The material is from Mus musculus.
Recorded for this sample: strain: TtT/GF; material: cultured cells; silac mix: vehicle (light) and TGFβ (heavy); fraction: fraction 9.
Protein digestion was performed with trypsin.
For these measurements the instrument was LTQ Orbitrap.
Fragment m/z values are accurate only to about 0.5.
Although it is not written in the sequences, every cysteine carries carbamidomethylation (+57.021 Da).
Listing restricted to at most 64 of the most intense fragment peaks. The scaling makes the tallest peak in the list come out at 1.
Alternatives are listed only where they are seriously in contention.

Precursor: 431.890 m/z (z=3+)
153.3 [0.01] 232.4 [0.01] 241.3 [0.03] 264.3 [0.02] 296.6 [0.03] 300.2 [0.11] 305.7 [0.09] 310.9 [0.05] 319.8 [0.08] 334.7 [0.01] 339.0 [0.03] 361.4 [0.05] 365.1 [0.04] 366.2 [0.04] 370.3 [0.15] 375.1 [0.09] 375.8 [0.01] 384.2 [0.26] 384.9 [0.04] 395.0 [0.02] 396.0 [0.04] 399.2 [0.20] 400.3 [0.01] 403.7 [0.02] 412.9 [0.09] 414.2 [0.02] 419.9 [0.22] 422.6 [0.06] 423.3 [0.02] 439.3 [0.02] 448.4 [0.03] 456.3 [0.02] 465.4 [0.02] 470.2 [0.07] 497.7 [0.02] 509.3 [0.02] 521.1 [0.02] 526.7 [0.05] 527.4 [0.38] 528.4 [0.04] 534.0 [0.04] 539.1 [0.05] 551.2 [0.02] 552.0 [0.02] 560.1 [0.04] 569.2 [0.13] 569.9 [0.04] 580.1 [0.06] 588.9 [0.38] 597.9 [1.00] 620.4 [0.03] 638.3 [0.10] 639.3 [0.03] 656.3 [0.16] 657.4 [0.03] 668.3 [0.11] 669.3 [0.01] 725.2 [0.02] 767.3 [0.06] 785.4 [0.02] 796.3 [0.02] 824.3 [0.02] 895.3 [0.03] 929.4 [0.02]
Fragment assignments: 264.3 = y5²⁺; 300.2 = y2; 365.1 = b4; 375.1 = b8-H2O²⁺; 384.2 = b8²⁺ or y7-H2O²⁺; 399.2 = y3; 400.3 = y3 iso1; 412.9 = b9²⁺; 448.4 = b10²⁺; 470.2 = y4; 527.4 = y5; 528.4 = y5 iso1; 534.0 = y10²⁺; 569.2 = y11²⁺; 588.9 = y12-H2O²⁺; 597.9 = y12²⁺; 638.3 = b7; 656.3 = y6; 657.4 = y6 iso1; 767.3 = b8; 785.4 = y7; 824.3 = b9; 895.3 = b10; 929.4 = y9
Best candidate: VGAHGSEEGAVFK[Label:13C(6)] (0.99)
Modified residues: a heavy SILAC label on K13 | Chemical formula: C50[13C]6H86N16O19 | Monoisotopic mass: 1292.6456 Da | Explained intensity: 67% | Backbone bonds with an ion: 10 of 12 | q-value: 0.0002 | From protein: Cytoskeleton-associated protein 4 (Ckap4, Q8BMK4) | Residues: 362-374 | Precursor neutral mass: 1292.648 Da | Residues whose order the peaks leave open: G5-S6, F12-K13